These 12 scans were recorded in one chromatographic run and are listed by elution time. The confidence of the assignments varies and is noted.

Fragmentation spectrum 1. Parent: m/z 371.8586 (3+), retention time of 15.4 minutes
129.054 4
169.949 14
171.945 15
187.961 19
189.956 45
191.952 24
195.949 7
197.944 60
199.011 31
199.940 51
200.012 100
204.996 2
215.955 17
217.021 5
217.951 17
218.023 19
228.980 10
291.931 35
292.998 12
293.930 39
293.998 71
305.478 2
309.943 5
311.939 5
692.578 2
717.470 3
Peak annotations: none made
Candidate peptides: not identified
Neutral mass: 1112.554 Da

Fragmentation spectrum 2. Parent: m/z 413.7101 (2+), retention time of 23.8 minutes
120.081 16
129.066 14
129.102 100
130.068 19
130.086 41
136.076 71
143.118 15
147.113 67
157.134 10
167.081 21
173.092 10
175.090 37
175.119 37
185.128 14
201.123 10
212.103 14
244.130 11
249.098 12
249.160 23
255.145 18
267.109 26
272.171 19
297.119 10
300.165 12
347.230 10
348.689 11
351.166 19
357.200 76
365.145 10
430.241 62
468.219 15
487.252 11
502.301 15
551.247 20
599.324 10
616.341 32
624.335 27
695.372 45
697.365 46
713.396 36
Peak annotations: 147.113 (y1 +K); 347.230 (y3 +SI); 624.335 (y5 +YN); 695.372 (y6 +A); 129.102 (y1-H2O); 130.086 (y1-NH3); 175.090 (a2); 365.145 (YNS internal); 136.076 (Y immonium)
Candidate peptides:
1. MAYNSIK | more likely than not
Neutral mass: 825.406 Da

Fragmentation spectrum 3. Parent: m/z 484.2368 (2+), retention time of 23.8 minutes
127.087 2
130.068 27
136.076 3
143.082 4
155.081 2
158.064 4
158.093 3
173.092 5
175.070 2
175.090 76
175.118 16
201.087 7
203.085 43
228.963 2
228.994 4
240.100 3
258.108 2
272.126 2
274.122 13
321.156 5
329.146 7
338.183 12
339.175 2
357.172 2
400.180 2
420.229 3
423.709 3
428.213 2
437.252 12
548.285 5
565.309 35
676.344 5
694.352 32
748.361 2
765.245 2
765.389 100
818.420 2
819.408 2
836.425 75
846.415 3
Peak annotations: none made
Candidate peptides: unknown
Neutral mass: 966.459 Da

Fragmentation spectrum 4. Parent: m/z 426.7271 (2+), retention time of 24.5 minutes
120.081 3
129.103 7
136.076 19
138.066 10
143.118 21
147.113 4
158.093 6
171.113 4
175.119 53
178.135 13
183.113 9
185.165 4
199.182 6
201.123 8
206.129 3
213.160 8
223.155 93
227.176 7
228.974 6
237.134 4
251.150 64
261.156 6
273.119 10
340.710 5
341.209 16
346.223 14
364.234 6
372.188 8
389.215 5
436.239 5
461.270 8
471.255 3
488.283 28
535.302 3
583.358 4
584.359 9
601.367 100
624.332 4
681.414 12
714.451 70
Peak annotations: 147.113 (y1 +K); 261.156 (y2 +N); 461.270 (y4 +SL); 624.332 (y5 +Y); 129.103 (y1-H2O); 201.123 (a2); 136.076 (Y immonium)
Candidate peptides:
1. EVYSLNK | more likely than not
Neutral mass: 851.440 Da
Probable co-eluting peptide: HLIVVDR (2+), giving 175.119 (y1); 251.150 (b2); 364.234 (b3); 389.215 (y3); 488.283 (y4); 601.367 (y5); 714.451 (y6)

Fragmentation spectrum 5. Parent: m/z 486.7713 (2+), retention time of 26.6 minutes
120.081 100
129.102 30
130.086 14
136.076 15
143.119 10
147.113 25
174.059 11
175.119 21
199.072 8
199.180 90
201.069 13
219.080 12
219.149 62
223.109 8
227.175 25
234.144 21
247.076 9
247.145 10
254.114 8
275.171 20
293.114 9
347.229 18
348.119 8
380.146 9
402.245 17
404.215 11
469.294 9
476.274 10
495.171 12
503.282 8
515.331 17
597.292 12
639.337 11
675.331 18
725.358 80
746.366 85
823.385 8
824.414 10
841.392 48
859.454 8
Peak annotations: 147.113 (y1 +K); 275.171 (y3 +GA); 404.215 (y4 +E); 503.282 (y5 +V); 675.331 (y7 +GD); 746.366 (y8 +A); 859.454 (y9 +I); 227.175 (b2 +LI); 129.102 (y1-H2O); 130.086 (y1-NH3); 199.180 (a2)
Candidate peptides:
1. LIAGDVEGAK | almost certain
Calculated mass: 971.5288 Da
Precursor mass error: -0.7 ppm
Intensity explained: 36%
Neutral mass: 971.528 Da
Probable co-eluting peptide: MDSYELSK (2+), giving 234.144 (y2); 247.076 (b2); 347.229 (y3); 476.274 (y4); 639.337 (y5); 841.392 (y7)

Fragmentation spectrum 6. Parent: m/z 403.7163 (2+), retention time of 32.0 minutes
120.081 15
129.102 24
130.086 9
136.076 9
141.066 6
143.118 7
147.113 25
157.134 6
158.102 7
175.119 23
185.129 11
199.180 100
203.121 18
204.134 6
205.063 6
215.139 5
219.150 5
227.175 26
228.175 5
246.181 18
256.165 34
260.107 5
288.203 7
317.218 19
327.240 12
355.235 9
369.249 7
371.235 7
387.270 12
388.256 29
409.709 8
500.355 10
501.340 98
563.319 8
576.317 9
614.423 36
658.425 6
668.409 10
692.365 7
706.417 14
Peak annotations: 147.113 (y1 +K); 204.134 (y2 +G); 317.218 (y3 +L); 388.256 (y4 +A); 576.317 (y6 +GM); 129.102 (y1-H2O); 130.086 (y1-NH3); 203.121 (a2)
Candidate peptides:
1. MVGMALGK | highly likely
Calculated mass: 805.4190 Da
Precursor mass error: -1.2 ppm
Intensity explained: 20%
Neutral mass: 805.418 Da

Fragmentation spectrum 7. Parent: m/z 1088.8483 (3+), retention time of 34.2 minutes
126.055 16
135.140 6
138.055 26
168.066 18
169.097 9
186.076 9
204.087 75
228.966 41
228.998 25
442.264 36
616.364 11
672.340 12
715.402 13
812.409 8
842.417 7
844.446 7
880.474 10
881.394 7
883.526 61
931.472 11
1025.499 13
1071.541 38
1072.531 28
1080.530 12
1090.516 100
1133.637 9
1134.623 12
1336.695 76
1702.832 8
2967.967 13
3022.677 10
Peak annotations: none made
Candidate peptides: unassigned
Neutral mass: 3263.523 Da

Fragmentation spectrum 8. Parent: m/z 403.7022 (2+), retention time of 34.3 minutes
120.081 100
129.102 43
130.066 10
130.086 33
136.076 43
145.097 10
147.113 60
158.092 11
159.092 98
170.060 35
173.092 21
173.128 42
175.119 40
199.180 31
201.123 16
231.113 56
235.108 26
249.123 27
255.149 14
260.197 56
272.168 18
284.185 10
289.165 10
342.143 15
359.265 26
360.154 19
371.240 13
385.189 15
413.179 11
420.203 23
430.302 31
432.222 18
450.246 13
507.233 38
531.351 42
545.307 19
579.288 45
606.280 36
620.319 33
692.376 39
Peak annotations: 175.119 (y1 +R); 289.165 (y3 +GG); 420.203 (y4 +M); 606.280 (y5 +W); 201.123 (b2 +SL); 158.092 (y1-NH3); 173.128 (a2); 159.092 (W immonium)
Candidate peptides:
1. SLWMGGR | more likely than not
Neutral mass: 805.390 Da

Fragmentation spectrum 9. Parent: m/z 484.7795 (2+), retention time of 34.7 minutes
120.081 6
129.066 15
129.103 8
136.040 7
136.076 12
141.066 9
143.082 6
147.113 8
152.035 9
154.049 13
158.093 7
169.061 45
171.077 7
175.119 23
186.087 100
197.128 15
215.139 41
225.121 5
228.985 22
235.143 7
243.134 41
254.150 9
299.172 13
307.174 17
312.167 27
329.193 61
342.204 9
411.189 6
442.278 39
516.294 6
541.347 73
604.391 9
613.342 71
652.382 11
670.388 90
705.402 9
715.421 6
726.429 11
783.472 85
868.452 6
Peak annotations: 175.119 (y1 +R); 329.193 (y3 +PG); 442.278 (y4 +I); 541.347 (y5 +V); 670.388 (y6 +E); 783.472 (y7 +L); 186.087 (b2 +GQ); 299.172 (b3 +L); 312.167 (y3-NH3); 652.382 (y6-H2O); 169.061 (b2-NH3); 411.189 (b4-NH3); 158.093 (a2); 215.139 (LE-CO internal); 225.121 (LE-H2O internal); 243.134 (LE internal); 342.204 (LEV internal)
Candidate peptides:
1. GQLEVIPGR | almost certain
Calculated mass: 967.5451 Da
Precursor mass error: -0.7 ppm
Intensity explained: 70%
Neutral mass: 967.544 Da

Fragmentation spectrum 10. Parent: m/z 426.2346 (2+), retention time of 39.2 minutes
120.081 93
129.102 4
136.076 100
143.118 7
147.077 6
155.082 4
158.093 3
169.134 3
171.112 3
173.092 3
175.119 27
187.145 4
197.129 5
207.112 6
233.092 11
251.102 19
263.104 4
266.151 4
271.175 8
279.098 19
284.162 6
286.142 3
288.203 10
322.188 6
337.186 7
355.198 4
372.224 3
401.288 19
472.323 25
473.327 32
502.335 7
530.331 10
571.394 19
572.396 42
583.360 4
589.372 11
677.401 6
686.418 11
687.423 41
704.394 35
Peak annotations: 175.119 (y1 +R); 288.203 (y2 +L); 401.288 (y3 +I); 530.331 (y4 +E); 677.401 (y5 +F); 158.093 (y1-NH3); 271.175 (y2-NH3); 147.077 (a2); 120.081 (F immonium)
Candidate peptides:
1. SSFEILR | highly likely
Calculated mass: 850.4549 Da
Precursor mass error: -0.3 ppm
Intensity explained: 29%
Neutral mass: 850.455 Da

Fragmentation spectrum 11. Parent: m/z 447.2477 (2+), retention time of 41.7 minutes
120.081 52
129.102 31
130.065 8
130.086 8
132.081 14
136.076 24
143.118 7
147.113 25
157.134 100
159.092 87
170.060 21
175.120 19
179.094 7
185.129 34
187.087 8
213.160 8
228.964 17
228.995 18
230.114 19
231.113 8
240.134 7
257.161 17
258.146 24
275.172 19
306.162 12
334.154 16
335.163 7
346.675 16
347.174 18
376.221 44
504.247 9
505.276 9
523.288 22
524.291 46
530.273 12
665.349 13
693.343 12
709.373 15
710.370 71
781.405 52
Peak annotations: 147.113 (y1 +K); 275.172 (y2 +Q); 376.221 (y3 +T); 523.288 (y4 +F); 709.373 (y5 +W); 185.129 (b2 +LA); 129.102 (y1-H2O); 130.086 (y1-NH3); 257.161 (y2-H2O); 258.146 (y2-NH3); 505.276 (y4-H2O); 346.675 (y5-NH3++); 157.134 (a2); 230.114 (TQ internal); 306.162 (WF-CO internal); 334.154 (WF internal); 120.081 (F immonium); 159.092 (W immonium)
Candidate peptides:
1. LAWFTQK | highly likely
Calculated mass: 892.4807 Da
Precursor mass error: +0.2 ppm
Intensity explained: 58%
Neutral mass: 892.481 Da

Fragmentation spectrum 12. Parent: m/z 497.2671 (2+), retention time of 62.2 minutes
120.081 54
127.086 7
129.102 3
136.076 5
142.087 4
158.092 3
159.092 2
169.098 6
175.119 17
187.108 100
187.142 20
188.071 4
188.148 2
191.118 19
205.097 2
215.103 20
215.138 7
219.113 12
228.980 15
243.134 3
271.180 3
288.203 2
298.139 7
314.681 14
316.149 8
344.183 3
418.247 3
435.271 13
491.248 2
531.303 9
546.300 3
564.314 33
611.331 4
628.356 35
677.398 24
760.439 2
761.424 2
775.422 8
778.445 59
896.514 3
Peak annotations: 175.119 (y1 +R); 288.203 (y2 +L); 531.303 (y4 +GW); 628.356 (y5 +P); 314.681 (y5++); 775.422 (y6 +F); 219.113 (b2 +AF); 158.092 (y1-NH3); 611.331 (y5-NH3); 191.118 (a2); 120.081 (F immonium); 159.092 (W immonium)
Candidate peptides:
1. AFFPGWLR | highly likely
Calculated mass: 992.5232 Da
Precursor mass error: -3.6 ppm
Intensity explained: 33%
Neutral mass: 992.520 Da

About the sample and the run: Conditions of this sample: organism: Metallosphaera javensis; material: whole cells; treatment: none (host monoculture). Protease: trypsin. Instrument and fragmentation method: Orbitrap Exploris 480, HCD.